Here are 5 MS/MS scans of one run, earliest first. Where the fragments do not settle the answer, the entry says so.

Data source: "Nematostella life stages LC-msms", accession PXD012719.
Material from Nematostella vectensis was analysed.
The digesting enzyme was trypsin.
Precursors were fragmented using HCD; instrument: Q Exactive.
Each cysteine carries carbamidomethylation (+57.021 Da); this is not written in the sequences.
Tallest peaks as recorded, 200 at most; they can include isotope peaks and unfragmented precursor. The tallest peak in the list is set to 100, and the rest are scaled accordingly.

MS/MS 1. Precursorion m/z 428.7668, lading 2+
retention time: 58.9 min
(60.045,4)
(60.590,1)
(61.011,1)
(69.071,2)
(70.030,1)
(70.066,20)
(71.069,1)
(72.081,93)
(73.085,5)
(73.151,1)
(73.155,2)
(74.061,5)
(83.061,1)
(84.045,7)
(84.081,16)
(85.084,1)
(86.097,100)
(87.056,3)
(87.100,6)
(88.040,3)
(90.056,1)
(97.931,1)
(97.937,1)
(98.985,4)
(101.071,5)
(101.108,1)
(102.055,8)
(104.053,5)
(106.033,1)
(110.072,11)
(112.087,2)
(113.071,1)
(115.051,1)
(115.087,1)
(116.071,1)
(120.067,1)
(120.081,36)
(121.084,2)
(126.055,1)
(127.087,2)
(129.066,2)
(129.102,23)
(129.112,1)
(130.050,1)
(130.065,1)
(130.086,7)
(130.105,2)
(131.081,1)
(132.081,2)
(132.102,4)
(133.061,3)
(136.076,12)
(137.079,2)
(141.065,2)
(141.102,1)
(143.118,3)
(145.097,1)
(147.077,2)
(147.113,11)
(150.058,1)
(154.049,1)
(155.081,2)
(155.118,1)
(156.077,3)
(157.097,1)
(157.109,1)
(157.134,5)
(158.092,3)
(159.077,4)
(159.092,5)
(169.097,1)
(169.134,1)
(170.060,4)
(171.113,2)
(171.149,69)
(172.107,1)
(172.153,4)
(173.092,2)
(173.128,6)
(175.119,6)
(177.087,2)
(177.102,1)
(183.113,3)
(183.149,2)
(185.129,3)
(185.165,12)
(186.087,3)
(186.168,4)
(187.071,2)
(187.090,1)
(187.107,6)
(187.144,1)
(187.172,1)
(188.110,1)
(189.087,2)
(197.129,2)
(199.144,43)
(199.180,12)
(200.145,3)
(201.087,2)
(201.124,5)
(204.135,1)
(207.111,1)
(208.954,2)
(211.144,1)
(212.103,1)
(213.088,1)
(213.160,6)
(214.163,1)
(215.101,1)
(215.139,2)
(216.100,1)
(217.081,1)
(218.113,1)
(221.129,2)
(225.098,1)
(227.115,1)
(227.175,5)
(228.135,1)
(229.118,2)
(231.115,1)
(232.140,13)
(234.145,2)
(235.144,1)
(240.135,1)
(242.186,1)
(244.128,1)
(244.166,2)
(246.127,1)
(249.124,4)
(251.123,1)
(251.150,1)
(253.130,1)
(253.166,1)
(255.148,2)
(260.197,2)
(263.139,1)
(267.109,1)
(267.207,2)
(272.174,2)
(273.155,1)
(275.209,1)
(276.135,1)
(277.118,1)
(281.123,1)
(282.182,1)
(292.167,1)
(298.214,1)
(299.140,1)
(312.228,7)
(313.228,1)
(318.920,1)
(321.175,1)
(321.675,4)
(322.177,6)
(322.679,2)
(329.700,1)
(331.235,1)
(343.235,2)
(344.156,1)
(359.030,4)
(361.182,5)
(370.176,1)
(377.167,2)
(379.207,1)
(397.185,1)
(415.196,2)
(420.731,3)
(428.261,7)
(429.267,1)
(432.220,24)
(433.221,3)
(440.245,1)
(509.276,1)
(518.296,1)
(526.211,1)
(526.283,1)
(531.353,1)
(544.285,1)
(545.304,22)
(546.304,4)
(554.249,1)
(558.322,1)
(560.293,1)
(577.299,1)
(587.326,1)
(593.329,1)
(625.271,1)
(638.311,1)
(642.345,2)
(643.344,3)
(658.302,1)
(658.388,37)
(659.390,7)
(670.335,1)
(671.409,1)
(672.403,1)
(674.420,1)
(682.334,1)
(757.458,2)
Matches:
  VVLELAGR [45%]
  VVLLEAGR [5%]
Peak annotations (first sequence): y1 175.12, y2 232.14, y5 545.30, y5(2+) 273.16, y6 658.39, y6(2+) 329.70, y7 757.46, b2 199.14, b3 312.23, y1-H2O 157.11, y1-NH3 158.09, a2 171.15, internal AG-CO 101.07, internal AG 129.07, internal LA-CO 157.13, internal LA 185.13, internal VL-CO 185.17, internal VL 213.16, imm V 72.08, imm E-H2O 84.05, imm L/I 86.10, imm E 102.06, imm R-NH3 112.09, imm R 129.11, imm V isotope 73.09, imm L/I isotope 87.10, a2 isotope 172.15, internal VL-CO isotope 186.17, internal VL isotope 214.16, b3 isotope 313.23, y5 isotope 546.30, y6 isotope 659.39

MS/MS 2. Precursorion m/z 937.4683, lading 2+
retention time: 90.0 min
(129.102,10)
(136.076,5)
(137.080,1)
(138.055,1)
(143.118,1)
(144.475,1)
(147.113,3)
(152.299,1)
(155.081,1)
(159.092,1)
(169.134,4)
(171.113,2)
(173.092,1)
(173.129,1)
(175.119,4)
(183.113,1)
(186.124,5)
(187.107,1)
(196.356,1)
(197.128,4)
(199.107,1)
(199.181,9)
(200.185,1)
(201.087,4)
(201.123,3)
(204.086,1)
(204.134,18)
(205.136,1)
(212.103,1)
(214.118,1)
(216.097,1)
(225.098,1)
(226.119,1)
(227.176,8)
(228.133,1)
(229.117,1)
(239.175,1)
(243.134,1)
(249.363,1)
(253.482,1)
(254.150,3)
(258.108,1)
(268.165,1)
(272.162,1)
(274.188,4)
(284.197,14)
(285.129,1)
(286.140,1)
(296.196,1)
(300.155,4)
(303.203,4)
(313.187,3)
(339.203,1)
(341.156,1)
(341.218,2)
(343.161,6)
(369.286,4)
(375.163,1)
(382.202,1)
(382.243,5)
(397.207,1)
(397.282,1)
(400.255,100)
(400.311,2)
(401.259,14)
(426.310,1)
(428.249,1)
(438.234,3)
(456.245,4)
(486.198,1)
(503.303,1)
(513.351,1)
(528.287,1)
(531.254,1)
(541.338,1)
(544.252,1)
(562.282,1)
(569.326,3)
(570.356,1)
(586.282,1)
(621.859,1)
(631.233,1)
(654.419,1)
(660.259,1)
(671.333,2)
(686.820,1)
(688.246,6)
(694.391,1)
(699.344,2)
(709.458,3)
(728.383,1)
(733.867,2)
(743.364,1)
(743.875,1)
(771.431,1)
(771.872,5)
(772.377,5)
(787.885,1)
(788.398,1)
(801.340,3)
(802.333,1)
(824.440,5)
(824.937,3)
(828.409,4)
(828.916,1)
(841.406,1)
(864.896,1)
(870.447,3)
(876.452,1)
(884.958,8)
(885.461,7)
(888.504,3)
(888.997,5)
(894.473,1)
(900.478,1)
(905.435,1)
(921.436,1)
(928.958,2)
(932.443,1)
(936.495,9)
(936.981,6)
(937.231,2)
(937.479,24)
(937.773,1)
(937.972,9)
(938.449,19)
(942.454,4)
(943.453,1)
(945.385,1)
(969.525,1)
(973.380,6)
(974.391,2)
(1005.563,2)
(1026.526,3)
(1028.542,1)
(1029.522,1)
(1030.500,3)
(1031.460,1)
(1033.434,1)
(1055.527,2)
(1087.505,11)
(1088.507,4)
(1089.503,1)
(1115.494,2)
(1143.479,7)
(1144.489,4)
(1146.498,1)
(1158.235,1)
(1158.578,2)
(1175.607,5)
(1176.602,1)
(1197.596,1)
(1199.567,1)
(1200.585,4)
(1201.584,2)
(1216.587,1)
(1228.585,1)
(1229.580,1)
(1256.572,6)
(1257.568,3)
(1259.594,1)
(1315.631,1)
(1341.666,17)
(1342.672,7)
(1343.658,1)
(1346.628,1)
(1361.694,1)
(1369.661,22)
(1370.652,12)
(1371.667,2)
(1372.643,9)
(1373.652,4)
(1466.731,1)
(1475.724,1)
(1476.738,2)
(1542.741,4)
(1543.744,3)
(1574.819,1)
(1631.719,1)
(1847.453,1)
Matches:
  AEVVNWFQEEELPKR [85%]
Peak annotations: y1 175.12, y4 513.35, y6 771.43, y7 900.48, y8 1028.54, y9 1175.61, y10 1361.69, y11 1475.72, b2 201.09, b3 300.16, b6 699.34, y9-NH3 1158.58, b7-H2O 828.41, b14-H2O(2+) 841.41, a2 173.09, a3 272.16, precursor-NH3(2+) 928.96, precursor(2+) 937.48, imm W 159.09, precursor(2+) isotope 937.97, y9 isotope 1176.60, y11 isotope 1476.74

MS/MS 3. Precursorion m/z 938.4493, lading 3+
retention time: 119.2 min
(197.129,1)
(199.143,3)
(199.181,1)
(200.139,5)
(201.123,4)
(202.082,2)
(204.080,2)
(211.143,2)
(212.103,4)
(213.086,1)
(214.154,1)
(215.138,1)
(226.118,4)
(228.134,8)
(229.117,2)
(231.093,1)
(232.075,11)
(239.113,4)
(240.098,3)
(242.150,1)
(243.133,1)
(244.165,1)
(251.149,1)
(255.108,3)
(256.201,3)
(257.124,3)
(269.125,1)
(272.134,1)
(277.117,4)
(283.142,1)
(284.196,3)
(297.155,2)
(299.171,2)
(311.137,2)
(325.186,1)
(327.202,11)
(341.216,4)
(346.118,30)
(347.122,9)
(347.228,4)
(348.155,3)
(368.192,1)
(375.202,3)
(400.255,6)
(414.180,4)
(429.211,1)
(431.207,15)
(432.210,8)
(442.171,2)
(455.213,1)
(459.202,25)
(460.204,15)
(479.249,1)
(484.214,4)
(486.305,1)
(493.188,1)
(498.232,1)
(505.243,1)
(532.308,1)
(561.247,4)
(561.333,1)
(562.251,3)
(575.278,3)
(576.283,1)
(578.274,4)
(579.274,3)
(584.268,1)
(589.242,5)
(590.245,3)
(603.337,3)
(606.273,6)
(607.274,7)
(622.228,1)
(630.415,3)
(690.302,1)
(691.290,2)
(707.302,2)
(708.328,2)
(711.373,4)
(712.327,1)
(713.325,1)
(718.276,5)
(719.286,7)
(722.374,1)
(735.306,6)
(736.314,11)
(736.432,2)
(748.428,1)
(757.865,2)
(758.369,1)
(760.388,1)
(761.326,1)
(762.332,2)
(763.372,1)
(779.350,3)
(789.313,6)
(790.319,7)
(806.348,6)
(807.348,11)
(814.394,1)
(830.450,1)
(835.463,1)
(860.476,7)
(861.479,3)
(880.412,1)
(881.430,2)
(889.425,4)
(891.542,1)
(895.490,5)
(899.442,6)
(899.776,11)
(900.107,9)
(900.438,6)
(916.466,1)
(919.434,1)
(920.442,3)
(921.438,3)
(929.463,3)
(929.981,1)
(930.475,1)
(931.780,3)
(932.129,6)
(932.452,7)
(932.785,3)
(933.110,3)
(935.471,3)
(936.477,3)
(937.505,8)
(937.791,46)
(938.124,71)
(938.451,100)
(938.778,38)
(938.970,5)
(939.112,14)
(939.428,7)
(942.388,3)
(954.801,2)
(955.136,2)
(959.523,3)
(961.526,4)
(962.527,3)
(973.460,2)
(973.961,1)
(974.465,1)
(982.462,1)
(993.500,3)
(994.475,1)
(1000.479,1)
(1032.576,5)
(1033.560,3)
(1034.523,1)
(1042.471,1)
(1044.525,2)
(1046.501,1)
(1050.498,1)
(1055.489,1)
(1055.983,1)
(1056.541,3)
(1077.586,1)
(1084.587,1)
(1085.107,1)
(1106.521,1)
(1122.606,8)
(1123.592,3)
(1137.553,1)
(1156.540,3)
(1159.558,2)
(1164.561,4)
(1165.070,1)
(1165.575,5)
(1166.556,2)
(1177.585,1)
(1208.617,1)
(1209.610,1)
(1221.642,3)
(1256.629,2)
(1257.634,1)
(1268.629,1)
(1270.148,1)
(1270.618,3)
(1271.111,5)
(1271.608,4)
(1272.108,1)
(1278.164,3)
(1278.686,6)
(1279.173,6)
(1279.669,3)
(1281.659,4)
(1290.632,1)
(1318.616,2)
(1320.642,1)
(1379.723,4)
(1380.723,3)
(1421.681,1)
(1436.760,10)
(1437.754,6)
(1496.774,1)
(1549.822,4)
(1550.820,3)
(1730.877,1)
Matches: no peptide assigned

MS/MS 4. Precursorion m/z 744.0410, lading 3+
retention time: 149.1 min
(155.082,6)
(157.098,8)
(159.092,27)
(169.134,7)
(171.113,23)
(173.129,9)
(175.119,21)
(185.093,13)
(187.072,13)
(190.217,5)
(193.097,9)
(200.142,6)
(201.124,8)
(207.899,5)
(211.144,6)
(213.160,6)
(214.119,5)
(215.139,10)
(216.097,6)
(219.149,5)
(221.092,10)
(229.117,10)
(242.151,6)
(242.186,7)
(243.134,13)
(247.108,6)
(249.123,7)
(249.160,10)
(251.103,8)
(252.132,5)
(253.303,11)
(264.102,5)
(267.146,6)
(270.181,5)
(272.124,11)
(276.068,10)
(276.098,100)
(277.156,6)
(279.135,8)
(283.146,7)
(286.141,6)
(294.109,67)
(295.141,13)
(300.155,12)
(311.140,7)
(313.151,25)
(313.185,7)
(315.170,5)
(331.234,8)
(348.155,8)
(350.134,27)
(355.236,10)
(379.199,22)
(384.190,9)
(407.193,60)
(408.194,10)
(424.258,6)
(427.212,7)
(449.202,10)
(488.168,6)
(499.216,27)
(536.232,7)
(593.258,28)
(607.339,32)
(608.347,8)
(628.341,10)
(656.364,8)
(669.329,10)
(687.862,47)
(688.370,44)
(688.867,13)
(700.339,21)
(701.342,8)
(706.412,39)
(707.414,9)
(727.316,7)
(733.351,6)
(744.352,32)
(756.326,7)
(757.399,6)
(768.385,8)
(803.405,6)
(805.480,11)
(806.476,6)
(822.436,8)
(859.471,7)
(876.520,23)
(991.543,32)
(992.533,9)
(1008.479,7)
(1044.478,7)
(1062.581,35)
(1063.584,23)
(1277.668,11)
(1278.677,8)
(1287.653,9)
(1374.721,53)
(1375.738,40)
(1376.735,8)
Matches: unknown

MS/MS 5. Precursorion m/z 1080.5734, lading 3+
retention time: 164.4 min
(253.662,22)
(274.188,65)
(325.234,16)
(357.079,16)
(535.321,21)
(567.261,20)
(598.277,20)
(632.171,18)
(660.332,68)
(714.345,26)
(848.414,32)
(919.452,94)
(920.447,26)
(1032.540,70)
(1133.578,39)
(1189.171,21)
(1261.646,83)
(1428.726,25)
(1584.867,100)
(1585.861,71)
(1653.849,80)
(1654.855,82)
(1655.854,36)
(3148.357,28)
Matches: not identified